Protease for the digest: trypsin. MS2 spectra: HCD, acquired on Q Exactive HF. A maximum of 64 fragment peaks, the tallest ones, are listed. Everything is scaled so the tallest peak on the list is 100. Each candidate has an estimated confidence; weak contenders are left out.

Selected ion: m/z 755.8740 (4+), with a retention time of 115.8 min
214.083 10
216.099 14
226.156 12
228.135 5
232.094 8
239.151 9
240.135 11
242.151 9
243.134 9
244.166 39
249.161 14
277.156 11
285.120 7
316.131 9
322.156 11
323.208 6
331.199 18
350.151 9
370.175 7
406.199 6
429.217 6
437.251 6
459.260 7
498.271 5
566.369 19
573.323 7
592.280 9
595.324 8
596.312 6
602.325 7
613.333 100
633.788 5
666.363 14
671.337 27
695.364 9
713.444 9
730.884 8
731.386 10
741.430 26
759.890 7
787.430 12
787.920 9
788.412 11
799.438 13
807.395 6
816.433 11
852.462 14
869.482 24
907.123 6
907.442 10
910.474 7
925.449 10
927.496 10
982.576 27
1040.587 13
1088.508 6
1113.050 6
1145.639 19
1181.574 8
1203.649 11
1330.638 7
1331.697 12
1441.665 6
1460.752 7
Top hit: no reliable match
Observed mass: 3019.467 Da